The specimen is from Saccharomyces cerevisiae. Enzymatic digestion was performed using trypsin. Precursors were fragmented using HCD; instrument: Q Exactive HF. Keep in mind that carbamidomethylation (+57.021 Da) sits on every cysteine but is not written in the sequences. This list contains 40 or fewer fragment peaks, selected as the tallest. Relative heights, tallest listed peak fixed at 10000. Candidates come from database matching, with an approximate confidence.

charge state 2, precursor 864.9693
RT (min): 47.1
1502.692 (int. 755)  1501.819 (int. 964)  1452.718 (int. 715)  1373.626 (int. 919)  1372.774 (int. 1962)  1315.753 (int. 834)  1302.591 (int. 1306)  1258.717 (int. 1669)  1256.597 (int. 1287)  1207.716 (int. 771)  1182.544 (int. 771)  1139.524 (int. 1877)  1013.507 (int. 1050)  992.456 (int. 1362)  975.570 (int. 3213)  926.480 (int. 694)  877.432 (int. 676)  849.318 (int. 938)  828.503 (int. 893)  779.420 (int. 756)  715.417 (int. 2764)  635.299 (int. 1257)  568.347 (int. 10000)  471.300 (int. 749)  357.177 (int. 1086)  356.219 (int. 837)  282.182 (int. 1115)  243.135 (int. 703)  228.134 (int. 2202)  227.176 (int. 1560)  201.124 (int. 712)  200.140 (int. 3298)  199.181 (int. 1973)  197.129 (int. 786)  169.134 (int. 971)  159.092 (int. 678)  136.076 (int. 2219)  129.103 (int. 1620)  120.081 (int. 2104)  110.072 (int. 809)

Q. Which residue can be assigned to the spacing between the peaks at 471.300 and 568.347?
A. The gap equals 97.047 and corresponds to proline (P), which has a residue mass of 97.053.

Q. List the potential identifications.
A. NLEGGPSVFIFPPNIK (99%)

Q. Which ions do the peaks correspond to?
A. 120.081 is imm F; 129.103 is y1-H2O; 200.140 is a2; 228.134 is b2; 243.135 is LE internal; 357.177 is b3; 471.300 is y4; 568.347 is y5; 715.417 is y6; 828.503 is y7; 975.570 is y8; 1258.717 is y11; 1315.753 is y12; 1372.774 is y13; 1452.718 is b14-NH3; 1501.819 is y14

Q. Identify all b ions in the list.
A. b2 and b3.

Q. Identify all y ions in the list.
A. y4, y5, y6, y7, y8, y11, y12, y13 and y14.